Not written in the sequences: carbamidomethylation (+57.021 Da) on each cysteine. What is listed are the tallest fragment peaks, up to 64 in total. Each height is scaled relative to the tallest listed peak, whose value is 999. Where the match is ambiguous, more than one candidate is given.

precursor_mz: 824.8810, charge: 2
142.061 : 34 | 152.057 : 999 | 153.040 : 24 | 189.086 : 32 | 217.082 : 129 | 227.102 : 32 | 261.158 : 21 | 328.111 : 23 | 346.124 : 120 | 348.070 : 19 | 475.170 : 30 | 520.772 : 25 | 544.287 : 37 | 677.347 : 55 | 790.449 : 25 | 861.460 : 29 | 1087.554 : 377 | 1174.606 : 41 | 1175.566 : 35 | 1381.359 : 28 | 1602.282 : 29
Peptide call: TDEESPEALTDSLNK (0.99)
Modifications: none | Calculated mass: 1647.7475 Da | Precursor error: -0.1 ppm | Intensity explained: 43% | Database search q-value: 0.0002 | Residues the ladder does not order: T1-D2, P6-E7, A8-L9, T10-L13, N14-K15
Matched peaks:
142.061 : 34 none | 152.057 : 999 none | 153.040 : 24 none | 189.086 : 32 a2 | 217.082 : 129 b2 | 227.102 : 32 PE internal | 261.158 : 21 y2 | 328.111 : 23 b3-H2O | 346.124 : 120 b3 | 348.070 : 19 none | 475.170 : 30 b4 | 520.772 : 25 none | 544.287 : 37 y10 2+ | 677.347 : 55 y6 | 790.449 : 25 none | 861.460 : 29 y8 | 1087.554 : 377 y10 | 1174.606 : 41 y11 | 1175.566 : 35 none | 1381.359 : 28 none | 1602.282 : 29 none

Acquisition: The sample originates from Caenorhabditis elegans. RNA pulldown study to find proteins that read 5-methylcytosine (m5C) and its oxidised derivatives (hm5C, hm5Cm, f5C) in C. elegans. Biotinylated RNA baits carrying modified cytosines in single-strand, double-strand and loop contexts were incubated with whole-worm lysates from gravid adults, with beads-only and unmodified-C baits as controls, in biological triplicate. The digest was prepared with trypsin. The measurements were made on Q Exactive. Fragment m/z values are singly charged equivalents where a charge could be assigned, and as recorded otherwise.